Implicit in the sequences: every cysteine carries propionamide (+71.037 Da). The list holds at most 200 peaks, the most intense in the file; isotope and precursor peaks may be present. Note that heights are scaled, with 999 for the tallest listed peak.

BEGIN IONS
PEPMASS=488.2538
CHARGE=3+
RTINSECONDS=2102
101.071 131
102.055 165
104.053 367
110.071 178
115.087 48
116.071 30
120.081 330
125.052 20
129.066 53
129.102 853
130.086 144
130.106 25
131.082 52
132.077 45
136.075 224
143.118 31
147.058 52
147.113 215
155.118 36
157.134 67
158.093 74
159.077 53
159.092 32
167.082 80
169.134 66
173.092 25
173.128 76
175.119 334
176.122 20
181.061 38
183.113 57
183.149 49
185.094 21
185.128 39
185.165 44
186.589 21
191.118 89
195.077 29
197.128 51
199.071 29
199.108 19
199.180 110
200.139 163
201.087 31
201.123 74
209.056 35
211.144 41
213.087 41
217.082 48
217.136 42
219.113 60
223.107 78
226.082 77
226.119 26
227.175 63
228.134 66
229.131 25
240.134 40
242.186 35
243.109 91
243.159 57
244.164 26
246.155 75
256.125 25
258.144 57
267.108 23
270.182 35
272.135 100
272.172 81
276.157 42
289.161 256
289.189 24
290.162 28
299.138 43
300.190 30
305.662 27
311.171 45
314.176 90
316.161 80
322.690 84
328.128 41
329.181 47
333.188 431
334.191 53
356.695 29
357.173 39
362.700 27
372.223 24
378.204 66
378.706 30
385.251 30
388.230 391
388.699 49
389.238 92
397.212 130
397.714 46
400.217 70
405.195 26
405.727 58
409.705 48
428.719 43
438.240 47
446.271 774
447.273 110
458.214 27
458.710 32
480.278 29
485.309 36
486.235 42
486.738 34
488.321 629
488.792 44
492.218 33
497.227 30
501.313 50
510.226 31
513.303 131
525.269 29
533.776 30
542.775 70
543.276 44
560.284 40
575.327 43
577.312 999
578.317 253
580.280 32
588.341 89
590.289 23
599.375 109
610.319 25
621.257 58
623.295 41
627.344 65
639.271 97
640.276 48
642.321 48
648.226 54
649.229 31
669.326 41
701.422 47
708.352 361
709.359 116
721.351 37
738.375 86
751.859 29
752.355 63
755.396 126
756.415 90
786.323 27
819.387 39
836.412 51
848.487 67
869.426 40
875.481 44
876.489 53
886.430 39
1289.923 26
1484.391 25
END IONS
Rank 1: AKEAINQMMLSAR [firm, 99%]
Modified residues: none; Molecular formula: C60H107N19O19S2; Monoisotopic mass: 1461.7432 Da; Share of listed intensity explained: 47%; Backbone bonds with an ion: 11 of 12; Residues the ladder does not order: A1-K2
Identified fragments: 175.12 -> y1, 246.16 -> y2, 333.19 -> y3, 446.27 -> y4, 577.31 -> y5, 289.16 -> y5^2, 708.35 -> y6, 836.41 -> y7, 200.14 -> b2, 329.18 -> b3, 400.22 -> b4, 513.30 -> b5, 627.34 -> b6, 314.18 -> b6^2, 755.40 -> b7, 378.20 -> b7^2, 158.09 -> y1-17, 229.13 -> y2-17, 316.16 -> y3-17, 560.28 -> y5-17, 819.39 -> y7-17, 409.71 -> y7-18^2, 183.11 -> b2-17, 311.17 -> b3-18, 610.32 -> b6-17, 305.66 -> b6-17^2, 738.38 -> b7-17, 869.43 -> b8-17, 372.22 -> a4, 485.31 -> a5, 131.08 -> int(SA-28), 157.13 -> int(AI-28), 159.08 -> int(SA), 173.09 -> int(EA-28), 173.13 -> int(LS-28), 185.13 -> int(AI), 201.09 -> int(EA), 201.12 -> int(LS), 228.13 -> int(IN), 240.13 -> int(KE-18), 243.11 -> int(NQ), 258.14 -> int(KE), 101.07 -> immonium Q, 102.06 -> immonium E, 104.05 -> immonium M, 176.12 -> y1 isotope, 334.19 -> y3 isotope, 378.71 -> b7^2 isotope, 447.27 -> y4 isotope, 578.32 -> y5 isotope, 709.36 -> y6 isotope

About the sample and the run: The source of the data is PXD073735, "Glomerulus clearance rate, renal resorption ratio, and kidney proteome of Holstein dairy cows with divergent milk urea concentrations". This one is from Bos taurus. Digestion: trypsin. These spectra were measured on Q Exactive HF.